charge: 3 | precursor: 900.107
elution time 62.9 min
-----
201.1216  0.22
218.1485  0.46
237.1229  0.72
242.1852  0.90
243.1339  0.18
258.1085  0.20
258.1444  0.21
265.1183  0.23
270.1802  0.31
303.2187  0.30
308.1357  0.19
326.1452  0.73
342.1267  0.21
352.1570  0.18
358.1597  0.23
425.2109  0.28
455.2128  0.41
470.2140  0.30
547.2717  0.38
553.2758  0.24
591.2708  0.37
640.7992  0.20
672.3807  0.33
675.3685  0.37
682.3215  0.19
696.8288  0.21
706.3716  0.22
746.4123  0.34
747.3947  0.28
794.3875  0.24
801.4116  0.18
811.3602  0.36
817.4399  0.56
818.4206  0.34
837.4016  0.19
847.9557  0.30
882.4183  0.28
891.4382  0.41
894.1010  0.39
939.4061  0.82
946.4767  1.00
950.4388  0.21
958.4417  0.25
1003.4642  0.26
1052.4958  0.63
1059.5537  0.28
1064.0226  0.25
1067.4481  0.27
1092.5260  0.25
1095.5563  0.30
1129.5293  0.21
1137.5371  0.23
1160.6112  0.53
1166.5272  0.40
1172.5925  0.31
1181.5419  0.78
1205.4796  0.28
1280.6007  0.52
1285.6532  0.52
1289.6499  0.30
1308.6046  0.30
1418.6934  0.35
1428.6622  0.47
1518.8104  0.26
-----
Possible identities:
- TSHVQEEQIEVEETIEAAKAEEAK (99%)
Modified residues: none
Chemical formula: C113H184N30O46
Share of listed intensity explained: 53%
Source protein: Neurofilament light polypeptide (NEFL, P07196)
Residues: 444-467
Observed mass: 2697.299 Da
Order not shown by the fragments: T1-H3, A20-E22, A23-K24
Peak labels: y2-NH3+ 201.1216; y2+ 218.1485; internal IE 243.1339; internal QE 258.1085; b3-H2O+ 308.1357; b3+ 326.1452; internal EVE 358.1597; b4+ 425.2109; b8++ 470.2140; y5+ 547.2717; b5+ 553.2758; b10++ 591.2708; b11++ 640.7992; y6+ 675.3685; b6+ 682.3215; b12-NH3++ 696.8288; y7+ 746.4123; b7+ 811.3602; y8+ 817.4399; prec-H2O+++ 894.1010; b8+ 939.4061; y9+ 946.4767; b18-H2O++ 1003.4642; b9+ 1052.4958; y10+ 1059.5537; y20++ 1137.5371; y11+ 1160.6112; b10+ 1181.5419; b11+ 1280.6007; y12+ 1289.6499; y13+ 1418.6934

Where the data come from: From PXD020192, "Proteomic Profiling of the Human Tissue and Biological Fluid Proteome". Species of origin: Homo sapiens. Sample details: material: frontal cortex; clinical group: normal. Cleavage enzyme: trypsin. Setup: Q Exactive HF, HCD.